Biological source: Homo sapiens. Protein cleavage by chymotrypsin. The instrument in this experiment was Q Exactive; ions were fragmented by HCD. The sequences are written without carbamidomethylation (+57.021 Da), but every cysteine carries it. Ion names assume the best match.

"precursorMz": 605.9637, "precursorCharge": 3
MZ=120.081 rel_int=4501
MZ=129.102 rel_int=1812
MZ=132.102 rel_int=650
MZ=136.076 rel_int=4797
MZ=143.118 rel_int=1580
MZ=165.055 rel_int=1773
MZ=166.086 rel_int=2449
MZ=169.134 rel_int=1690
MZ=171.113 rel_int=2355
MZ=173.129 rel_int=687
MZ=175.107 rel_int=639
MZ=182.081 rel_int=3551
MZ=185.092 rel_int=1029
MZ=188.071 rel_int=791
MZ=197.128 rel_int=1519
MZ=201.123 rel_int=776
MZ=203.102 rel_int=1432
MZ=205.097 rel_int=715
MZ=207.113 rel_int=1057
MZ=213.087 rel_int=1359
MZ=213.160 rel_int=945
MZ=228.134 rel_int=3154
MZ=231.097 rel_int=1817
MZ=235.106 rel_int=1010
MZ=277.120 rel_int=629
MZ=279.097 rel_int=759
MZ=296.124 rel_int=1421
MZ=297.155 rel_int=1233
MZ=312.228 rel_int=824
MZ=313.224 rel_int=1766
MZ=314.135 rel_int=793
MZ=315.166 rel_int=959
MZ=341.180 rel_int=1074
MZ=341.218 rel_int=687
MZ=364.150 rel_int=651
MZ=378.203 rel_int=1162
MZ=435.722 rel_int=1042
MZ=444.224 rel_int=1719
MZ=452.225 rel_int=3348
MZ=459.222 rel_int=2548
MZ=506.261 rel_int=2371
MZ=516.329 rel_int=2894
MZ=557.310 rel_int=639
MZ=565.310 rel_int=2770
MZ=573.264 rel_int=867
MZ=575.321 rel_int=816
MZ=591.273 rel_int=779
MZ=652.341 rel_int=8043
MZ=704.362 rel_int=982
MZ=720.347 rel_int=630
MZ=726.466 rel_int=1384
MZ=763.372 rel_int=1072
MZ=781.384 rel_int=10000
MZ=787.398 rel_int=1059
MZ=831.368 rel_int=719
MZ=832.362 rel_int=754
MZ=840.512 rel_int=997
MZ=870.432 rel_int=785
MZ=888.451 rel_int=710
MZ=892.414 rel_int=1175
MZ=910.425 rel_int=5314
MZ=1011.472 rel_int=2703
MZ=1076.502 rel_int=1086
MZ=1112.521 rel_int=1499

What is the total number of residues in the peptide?
The peptide has 16 residues.

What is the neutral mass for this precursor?
1814.869 Da, where the mass equals 3 times (m/z − 1.00728).

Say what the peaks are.
781.384 y6
652.341 y5
910.425 y7
136.076 imm(Y)
120.081 imm(F)
182.081 y1
452.225 y3
228.134 b3
565.310 y4
1011.472 y8
171.113 b2
231.097 int(ET)
313.224 a4
143.118 a2
1112.521 y9
203.102 int(TT)
296.124 y2
213.087 int(ET-18)
892.414 y7-18
763.372 y6-18
787.398 b8-18
207.113 int(SF-28)
185.092 int(TT-18)
235.106 int(SF)
704.362 b7
315.166 int(GGLS)
575.321 b6
201.123 int(LS)
279.097 y2-17
888.451 b9-18
173.129 int(LS-28)
341.218 b4
364.150 int(SFE)
557.310 b6-18
175.107 int(TT-28)
277.120 int(FE)

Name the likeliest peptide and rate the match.
IGGLSFETTEESLRNY (confident, 99%)

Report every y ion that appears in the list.
y1, y2, y3, y4, y5, y6, y7, y8 and y9.

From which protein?
Heterogeneous nuclear ribonucleoproteins A2/B1 (HNRNPA2B1, P22626), residues 25 to 40.

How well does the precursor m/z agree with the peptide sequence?
The calculated value is m/z 605.9635, and the resulting error is +0.3 ppm.

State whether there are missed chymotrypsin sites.
Yes; the enzyme missed 3, after L4, F6 and L13.